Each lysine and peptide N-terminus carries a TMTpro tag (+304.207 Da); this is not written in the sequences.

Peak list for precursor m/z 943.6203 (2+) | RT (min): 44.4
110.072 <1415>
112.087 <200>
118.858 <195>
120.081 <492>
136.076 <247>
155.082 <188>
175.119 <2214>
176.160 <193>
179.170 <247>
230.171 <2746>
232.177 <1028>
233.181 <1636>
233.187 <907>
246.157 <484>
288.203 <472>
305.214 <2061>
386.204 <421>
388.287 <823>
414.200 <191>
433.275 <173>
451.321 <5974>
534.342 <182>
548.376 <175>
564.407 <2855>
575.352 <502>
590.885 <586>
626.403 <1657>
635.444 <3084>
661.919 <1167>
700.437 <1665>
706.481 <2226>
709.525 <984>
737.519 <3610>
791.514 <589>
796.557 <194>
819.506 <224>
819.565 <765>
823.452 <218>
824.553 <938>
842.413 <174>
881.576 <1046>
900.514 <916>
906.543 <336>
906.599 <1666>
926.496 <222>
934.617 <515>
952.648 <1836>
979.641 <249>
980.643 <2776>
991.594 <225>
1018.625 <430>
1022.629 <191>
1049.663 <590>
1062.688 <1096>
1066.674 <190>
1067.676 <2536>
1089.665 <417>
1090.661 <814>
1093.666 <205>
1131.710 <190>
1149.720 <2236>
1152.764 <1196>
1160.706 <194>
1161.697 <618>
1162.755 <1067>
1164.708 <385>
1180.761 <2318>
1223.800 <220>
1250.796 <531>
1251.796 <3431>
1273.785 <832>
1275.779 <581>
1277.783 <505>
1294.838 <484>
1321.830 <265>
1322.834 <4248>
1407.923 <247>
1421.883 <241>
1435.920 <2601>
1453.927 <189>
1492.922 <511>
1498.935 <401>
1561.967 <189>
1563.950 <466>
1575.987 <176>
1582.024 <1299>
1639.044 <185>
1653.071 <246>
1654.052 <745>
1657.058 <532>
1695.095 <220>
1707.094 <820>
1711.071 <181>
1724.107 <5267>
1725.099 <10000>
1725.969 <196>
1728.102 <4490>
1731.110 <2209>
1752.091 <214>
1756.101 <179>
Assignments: {"y1 +K": 451.321, "y2 +L": 564.407, "y4 +VR": 819.565, "y7 +GSV": 1062.688, "y8 +S": 1149.720, "b1 +K": 737.519, "b2 +S": 824.553, "b3 +G": 881.576, "b5 +SV": 1067.676, "b5^2+": 534.342, "b7 +VR": 1322.834, "b7^2+": 661.919, "b8 +L": 1435.920, "y8-H2O": 1131.710, "b5-H2O": 1049.663, "b6-NH3^2+": 575.352, "a1": 709.525, "a2": 796.557, "a8": 1407.923, "p-H2O^2+": 934.617, "R-NH3 immonium": 112.087, "whole tag": 305.214}
Sequence: KSGSVVRLK (prob. 75%) / KSGVSVRLK (prob. 15%)
The peaks leave doubt about the order of one residue pair.

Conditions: Taxonomy: Mus musculus. Recorded for this sample: run type: fraction series; material: liver; fraction: 15. Peptides were generated by digestion with trypsin. Spectra from Orbitrap Exploris 480, fragmentation method HCD.